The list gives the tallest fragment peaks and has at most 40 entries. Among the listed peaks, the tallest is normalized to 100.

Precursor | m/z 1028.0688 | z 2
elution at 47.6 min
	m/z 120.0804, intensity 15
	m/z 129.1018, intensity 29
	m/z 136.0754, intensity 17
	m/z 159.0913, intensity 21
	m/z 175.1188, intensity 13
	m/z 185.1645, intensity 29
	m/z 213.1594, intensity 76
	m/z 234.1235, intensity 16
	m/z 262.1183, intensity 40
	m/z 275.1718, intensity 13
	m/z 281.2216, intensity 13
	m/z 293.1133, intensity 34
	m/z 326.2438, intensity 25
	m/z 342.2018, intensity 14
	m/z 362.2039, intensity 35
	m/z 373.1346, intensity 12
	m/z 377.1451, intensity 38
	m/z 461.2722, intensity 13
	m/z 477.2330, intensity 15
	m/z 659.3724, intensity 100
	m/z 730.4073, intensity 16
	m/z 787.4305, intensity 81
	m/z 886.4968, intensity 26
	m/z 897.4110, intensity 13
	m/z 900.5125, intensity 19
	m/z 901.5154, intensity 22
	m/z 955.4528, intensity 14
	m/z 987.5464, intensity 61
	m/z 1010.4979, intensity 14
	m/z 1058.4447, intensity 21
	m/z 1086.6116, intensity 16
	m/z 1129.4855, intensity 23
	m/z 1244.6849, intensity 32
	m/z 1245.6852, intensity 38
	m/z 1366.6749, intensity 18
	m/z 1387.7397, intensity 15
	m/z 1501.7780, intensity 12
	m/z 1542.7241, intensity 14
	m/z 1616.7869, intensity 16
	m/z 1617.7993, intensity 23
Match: VLLLDNE[+14.0157]GTVTVGAPTVSGAK (90%)
Modifications: methylation on E7
Theoretical neutral mass: 2054.1259 Da
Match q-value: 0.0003
Protein match: Large ribosomal subunit protein bL21 (rplU, A0A0T7ANU1)
Protein positions: 53-73
Precursor neutral mass: 2054.123 Da
Residues the ladder does not order: V1-L2, L4-D5, G8-T9, P15-T16, G19-K21
Ion assignments:
129.1018 y1-H2O
185.1645 a2
213.1594 b2
275.1718 y3
326.2438 b3
342.2018 int. LLD
362.2039 y4
373.1346 int. DNE[+14.0157]
461.2722 y5
659.3724 y7
730.4073 y8
787.4305 y9
886.4968 y10
987.5464 y11
1086.6116 y12
1244.6849 y14
1245.6852 y14 iso1
1387.7397 y15
1501.7780 y16

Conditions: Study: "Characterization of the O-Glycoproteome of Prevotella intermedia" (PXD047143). The sample originates from Prevotella intermedia ATCC 25611 = DSM 20706. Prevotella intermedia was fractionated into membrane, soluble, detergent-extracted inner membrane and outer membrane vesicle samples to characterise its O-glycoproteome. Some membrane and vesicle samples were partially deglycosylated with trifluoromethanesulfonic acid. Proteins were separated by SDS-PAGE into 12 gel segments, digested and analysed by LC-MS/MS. Sample details: strain: ATCC 25611. For digestion, trypsin was used. Measurements were performed with Orbitrap Fusion Lumos as the instrument.